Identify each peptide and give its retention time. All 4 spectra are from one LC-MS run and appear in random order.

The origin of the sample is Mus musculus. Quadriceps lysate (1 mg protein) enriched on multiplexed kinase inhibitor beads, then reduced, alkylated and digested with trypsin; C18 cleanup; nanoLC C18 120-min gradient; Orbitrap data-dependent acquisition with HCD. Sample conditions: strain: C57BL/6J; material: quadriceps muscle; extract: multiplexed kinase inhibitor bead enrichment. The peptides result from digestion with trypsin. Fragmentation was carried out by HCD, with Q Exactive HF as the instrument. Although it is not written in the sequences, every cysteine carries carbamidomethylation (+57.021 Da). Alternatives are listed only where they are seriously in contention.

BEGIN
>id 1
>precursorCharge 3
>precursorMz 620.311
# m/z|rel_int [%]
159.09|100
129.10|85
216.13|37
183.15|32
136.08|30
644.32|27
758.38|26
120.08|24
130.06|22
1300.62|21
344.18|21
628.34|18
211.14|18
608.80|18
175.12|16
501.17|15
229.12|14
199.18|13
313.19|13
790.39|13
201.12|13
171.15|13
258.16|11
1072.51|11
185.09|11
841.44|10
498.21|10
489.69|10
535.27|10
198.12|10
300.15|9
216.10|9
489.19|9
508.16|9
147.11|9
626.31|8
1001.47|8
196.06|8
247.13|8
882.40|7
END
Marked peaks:
120.08  F immonium
198.12  b2-H2O+
216.13  b2+
229.12  y2-H2O+
247.13  y2+
300.15  internal ALD
313.19  b3+
344.18  y3+
535.27  b10++
608.80  b11++
626.31  internal PSKPSE
644.32  b12++
758.38  b14++
790.39  y7+
841.44  b8+
Likeliest peptide: SKPSKPSEPMFALDPID (very high, 99%)
Recorded at 75.0 min

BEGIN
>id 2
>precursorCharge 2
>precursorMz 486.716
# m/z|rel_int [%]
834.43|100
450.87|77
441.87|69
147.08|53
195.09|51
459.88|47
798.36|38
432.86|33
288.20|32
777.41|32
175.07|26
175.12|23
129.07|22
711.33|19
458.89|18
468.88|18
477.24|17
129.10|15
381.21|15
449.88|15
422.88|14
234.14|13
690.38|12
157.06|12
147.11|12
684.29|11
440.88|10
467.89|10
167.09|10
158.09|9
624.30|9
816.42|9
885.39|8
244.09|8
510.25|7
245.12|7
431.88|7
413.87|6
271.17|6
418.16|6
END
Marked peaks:
129.10  y1-H2O+
147.08  a2+
147.11  y1+
157.06  b2-H2O+
175.07  b2+
234.14  y2+
244.09  b3-H2O+
381.21  y3+
418.16  internal SSNE
510.25  y4+
624.30  y5+
711.33  y6+
798.36  y7+
885.39  y8+
Likeliest peptide: SSSSNEFSK (very high, 99%)
Recorded at 8.3 min

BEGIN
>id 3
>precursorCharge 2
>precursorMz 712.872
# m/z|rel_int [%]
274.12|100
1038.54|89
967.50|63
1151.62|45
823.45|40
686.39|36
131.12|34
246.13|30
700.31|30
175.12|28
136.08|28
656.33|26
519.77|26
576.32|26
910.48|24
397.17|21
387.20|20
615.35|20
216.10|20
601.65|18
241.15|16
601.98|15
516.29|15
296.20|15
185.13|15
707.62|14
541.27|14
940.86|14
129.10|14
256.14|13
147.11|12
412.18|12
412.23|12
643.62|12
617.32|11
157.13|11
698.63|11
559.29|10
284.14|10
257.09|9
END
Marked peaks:
157.13  internal IA-CO
175.12  y1+
185.13  internal IA
216.10  internal AGS
246.13  a2+
274.12  b2+
387.20  b3+
412.23  y8++
516.29  y5+
519.77  y11++
576.32  y12++
615.35  y6+
656.33  y13++
686.39  y7+
823.45  y8+
910.48  y9+
967.50  y10+
1038.54  y11+
1151.62  y12+
Likeliest peptide: LCIAGSHAVNGVAR (very high, 99%)
Recorded at 36.6 min

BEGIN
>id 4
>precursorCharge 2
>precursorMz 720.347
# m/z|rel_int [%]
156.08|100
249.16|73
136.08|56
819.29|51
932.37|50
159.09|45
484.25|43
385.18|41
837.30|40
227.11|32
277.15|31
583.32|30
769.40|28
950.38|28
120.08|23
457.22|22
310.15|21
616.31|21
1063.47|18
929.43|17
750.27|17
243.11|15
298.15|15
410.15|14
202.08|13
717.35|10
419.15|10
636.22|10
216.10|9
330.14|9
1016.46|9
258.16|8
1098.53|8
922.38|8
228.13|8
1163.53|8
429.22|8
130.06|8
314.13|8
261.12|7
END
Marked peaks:
120.08  F immonium
136.08  Y immonium
156.08  y1+
243.11  y2+
249.16  a2+
277.15  b2+
314.13  internal PDT
616.31  y5+
717.35  y6+
929.43  y8+
1016.46  y9+
1163.53  y10+
Likeliest peptide: YIFSPDTPYISH (very high, 99%)
Recorded at 84.7 min